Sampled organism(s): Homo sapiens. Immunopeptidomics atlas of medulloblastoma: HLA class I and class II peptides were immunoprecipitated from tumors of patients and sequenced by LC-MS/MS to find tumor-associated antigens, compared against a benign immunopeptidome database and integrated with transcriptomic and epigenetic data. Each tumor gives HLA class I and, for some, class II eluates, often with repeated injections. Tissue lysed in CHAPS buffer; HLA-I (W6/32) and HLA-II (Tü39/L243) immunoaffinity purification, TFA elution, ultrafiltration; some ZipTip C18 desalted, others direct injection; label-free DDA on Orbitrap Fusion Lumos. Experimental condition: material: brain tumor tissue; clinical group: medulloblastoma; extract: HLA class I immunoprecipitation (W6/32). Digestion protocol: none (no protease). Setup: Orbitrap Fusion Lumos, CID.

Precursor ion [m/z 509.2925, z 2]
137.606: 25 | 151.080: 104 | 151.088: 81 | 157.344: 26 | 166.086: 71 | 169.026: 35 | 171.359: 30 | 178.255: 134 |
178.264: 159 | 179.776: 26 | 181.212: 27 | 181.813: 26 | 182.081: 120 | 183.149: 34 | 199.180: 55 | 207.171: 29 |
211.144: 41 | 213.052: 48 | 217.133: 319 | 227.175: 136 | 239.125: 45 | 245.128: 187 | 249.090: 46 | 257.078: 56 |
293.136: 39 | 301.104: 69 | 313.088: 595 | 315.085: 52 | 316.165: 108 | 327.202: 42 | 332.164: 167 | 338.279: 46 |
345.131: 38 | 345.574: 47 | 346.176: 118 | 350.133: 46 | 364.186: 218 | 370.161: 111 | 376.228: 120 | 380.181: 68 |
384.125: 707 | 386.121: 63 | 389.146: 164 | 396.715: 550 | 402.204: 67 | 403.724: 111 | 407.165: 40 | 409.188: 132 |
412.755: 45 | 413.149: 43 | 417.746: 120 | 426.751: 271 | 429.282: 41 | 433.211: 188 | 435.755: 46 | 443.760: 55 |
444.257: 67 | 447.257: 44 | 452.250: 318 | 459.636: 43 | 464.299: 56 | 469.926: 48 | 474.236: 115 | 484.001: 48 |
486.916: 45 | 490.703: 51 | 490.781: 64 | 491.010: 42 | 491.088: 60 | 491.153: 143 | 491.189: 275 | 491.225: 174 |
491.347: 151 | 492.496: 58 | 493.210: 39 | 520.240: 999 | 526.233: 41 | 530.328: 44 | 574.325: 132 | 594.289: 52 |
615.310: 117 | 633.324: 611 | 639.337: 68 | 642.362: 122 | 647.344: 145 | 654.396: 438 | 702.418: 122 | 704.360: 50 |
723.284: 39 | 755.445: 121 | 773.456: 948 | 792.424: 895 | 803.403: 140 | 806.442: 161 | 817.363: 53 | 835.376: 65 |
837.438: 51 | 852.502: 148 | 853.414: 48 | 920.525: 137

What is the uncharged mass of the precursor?
1016.570 Da; that is (m/z − 1.00728) times 2.

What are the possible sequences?
PFAKPLPTF, 99%

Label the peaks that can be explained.
y1 166.086
y3 364.186
y5 574.325
y6 702.418
y7 773.456
y8 920.525
b2 245.128
b3 316.165
b4 444.257
b6 654.396
b7^2+ 376.228
b8 852.502
b8^2+ 426.751
y3-H2O 346.176
y7-H2O 755.445
y8-NH3^2+ 452.250
b8-H2O^2+ 417.746
a2 217.133

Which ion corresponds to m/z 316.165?
mz=316.165; ion=b3; description=the first 3 residues (PFA), charge 1+

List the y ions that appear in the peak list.
y1, y3, y5, y6, y7 and y8.